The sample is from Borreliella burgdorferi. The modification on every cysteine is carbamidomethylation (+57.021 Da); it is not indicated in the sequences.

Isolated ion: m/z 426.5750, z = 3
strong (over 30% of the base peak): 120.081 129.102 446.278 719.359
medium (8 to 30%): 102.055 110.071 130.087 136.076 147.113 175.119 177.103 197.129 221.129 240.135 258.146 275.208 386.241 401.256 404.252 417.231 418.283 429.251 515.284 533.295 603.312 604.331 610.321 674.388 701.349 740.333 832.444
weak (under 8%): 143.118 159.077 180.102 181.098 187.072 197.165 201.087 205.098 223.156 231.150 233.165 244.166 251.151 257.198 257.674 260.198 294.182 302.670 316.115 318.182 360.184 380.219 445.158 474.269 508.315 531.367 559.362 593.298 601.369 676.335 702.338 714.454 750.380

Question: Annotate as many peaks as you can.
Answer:
129.10,y1-H2O
719.36,y6
446.28,b4
120.08,imm F
147.11,y1
604.33,y5
275.21,y2
130.09,y1-NH3
533.30,y4
418.28,a4
177.10,internal-GF-CO
404.25,y3
102.06,imm E
515.28,y4-H2O
674.39,b6
832.44,y7
386.24,y3-H2O
429.25,b4-NH3
258.15,y4-H2O^2+
701.35,y6-H2O
318.18,internal-LGF
159.08,internal-N[Deamidated]A-CO
559.36,b5
702.34,y6-NH3
302.67,y5^2+
531.37,a5
187.07,internal-N[Deamidated]A
360.18,y6^2+
205.10,internal-GF
257.20,y2-H2O
316.12,internal-N[Deamidated]AE
445.16,internal-N[Deamidated]AEE
201.09,internal-AE

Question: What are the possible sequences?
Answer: KLGFIN[Deamidated]AEEKK
How sure: 0.99